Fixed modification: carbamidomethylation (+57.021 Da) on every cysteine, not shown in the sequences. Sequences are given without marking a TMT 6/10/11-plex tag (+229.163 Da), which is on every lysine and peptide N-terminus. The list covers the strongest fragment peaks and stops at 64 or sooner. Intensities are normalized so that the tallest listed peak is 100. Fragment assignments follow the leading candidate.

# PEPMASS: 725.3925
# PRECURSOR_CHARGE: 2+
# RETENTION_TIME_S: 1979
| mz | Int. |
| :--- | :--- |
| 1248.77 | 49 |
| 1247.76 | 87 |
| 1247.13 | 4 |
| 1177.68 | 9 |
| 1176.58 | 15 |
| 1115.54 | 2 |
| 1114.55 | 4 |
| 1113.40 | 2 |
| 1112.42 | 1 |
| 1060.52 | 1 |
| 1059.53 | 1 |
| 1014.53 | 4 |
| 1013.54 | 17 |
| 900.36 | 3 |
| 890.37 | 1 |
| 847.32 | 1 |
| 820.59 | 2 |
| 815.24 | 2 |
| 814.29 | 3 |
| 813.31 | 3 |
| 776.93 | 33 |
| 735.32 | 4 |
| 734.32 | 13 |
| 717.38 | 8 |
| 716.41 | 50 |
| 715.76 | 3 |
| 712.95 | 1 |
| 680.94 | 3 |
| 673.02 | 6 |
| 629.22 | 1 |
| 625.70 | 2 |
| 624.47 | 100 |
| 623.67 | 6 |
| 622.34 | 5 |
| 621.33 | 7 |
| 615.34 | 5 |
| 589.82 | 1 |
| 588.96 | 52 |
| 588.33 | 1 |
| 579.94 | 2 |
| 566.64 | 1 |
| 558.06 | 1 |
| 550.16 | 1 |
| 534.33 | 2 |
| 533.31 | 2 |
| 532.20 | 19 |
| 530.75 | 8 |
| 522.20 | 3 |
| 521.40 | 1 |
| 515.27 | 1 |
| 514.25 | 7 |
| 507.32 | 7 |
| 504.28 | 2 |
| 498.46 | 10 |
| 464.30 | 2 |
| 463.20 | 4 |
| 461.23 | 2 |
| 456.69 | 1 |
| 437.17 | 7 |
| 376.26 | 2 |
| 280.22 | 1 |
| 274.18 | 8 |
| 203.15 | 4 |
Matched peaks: b11 (1247.76); b11 13C (1248.77); y5-H2O or a4 (532.20); b9 (1013.54); b10 (1176.58); y7 (734.32); b10 13C (1177.68); y3 (274.18); y4 (437.17); y7 13C (735.32); b9 13C (1014.53); y2 (203.15); b8 (900.36); b7 (813.31)
Hits:
1. AATSGVPSIYAPS 99%
Modified residues: only the fixed ones; Calculated mass: 1448.7714 Da; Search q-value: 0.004; Protein: Lipolysis-stimulated lipoprotein receptor (LSR, Q86X29); Residues: 314-326; Order not shown by the fragments: A1-V6, P12-S13

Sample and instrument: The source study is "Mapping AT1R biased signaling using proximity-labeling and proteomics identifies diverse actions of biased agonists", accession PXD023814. Species sampled: Homo sapiens. Recorded for this sample: material: cells (streptavidin-enriched proximity-labeled proteins); genotype: doxycycline-inducible AT1R-APEX overexpression; extract: biotin-streptavidin enrichment; method: TMT multiplexed labeling, Orbitrap. The protease used was trypsin. The spectra were recorded with CID fragmentation. Fragments were measured at unit resolution, so match them within 0.5 m/z.